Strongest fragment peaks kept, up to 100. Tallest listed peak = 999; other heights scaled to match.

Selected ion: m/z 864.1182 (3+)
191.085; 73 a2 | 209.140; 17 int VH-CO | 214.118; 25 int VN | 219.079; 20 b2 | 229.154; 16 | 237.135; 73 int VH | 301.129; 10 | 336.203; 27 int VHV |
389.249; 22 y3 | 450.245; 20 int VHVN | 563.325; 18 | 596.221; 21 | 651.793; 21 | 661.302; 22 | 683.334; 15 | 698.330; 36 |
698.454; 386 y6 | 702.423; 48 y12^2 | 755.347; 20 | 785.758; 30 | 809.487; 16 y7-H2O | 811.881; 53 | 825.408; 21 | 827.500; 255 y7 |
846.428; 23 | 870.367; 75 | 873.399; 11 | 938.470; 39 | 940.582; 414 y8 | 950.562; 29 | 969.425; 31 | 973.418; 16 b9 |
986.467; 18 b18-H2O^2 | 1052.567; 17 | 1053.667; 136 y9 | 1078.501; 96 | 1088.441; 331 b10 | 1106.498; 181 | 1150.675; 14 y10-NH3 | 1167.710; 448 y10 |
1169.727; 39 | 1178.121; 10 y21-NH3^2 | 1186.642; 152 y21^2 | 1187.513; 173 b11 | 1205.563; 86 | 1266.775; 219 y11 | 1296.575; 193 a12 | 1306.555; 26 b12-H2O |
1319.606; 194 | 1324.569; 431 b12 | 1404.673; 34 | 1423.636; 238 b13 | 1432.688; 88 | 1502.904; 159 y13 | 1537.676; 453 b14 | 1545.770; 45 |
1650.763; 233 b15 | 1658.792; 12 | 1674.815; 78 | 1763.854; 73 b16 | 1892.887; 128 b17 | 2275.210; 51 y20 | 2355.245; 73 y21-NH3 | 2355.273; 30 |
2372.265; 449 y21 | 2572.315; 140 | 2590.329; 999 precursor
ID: SMPGNTNRDDVHVNILEPVIITR (99%)
PTMs: none | Chemical formula: C110H184N34O36S | Monoisotopic mass: 2589.3333 Da | Error: -0.2 ppm | Cleavages seen: 12 of 22 | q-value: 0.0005 | Source protein: Uncharacterized protein (NEMVEDRAFT_v1g247592, A7SV43) | Residues: 279-301 | Species: Nematostella vectensis | Order not fixed by the main ion series: S1-M2, G4-D9, P18-I20, I21-R23

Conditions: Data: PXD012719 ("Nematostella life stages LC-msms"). Source species: Nematostella vectensis. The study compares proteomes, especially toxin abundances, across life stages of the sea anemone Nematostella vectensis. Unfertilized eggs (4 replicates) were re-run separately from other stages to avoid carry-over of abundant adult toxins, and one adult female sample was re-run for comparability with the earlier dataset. Enzyme used for proteolysis: trypsin. Mass spectrometer: Q Exactive. Multiply charged fragments may be listed at their singly charged m/z, since the data were charge-deconvoluted.